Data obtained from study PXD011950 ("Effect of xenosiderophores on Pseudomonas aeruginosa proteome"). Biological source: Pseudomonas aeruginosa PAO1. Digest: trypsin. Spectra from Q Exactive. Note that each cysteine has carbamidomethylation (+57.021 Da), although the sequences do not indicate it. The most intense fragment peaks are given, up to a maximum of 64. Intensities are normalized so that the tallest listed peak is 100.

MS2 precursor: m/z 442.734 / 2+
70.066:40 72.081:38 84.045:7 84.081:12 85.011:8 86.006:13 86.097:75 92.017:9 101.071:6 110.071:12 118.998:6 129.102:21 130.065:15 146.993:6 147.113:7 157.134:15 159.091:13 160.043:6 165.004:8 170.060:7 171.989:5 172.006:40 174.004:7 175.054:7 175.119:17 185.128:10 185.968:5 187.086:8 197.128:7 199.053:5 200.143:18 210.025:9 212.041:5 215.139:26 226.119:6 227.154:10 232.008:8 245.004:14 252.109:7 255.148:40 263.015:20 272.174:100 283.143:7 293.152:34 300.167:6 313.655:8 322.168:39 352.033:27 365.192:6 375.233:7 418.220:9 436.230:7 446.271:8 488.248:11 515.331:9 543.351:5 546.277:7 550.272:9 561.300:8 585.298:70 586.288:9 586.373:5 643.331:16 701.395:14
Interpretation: WLPSEPR
Probability: 98%
Calculated mass: 883.4552 Da | Protein: Proteinase inhibitor (inh, Q03026) | Observed mass: 883.453 Da | Order not fixed by the main ion series: W1-L2, S4-E5
Identified fragments: 272.17 y2, 86.10 L/I immonium, 585.30 y5, 70.07 P immonium, 255.15 y2-NH3, 293.15 y5 2+, 175.12 y1, 159.09 W immonium, 488.25 y4, 84.05 E-H2O immonium, 300.17 b2